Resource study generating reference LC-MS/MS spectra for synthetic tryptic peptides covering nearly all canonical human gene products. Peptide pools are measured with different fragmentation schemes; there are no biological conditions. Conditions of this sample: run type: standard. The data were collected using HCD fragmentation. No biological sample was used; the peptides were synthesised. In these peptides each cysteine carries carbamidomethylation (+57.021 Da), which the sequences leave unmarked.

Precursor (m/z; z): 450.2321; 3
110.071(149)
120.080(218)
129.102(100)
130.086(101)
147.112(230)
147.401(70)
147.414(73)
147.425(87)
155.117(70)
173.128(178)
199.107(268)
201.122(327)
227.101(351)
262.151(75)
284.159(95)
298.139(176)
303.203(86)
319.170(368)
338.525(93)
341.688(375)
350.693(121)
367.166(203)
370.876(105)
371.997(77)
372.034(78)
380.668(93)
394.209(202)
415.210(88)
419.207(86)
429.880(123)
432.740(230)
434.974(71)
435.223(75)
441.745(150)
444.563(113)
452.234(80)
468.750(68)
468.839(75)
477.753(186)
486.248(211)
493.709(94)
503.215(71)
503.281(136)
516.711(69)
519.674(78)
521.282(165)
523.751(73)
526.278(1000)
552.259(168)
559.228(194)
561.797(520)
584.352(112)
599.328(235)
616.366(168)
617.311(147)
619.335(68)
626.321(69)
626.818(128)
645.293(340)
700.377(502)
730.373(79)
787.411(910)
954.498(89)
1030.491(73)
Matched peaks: 147.112 = y(1) +K; 303.203 = y(3) +GV; 503.281 = y(5) +AE; 616.366 = y(6) +L; 954.498 = y(10); 477.753 = y(10)++; 526.278 = y(11)++ +P; 561.797 = y(12)++ +A; 626.321 = y(13)++ +E; 227.101 = b(2) +PE; 298.139 = b(3) +A; 367.166 = b(8)++; 523.751 = b(11)++ +LAE; 552.259 = b(12)++ +G; 129.102 = y(1)-H2O; 130.086 = y(1)-NH3; 468.750 = y(10)-H2O++; 617.311 = y(13)-H2O++; 199.107 = a(2); 110.071 = immonium H
Sequence: PEAPGSGHLAEGVK
ID confidence: 99%
Competing matches: none
Mods: none
Calculated monoisotopic mass: 1347.6783 Da
Error: -2.8 ppm
Stretches of unproven order: G5-H8, A10-E11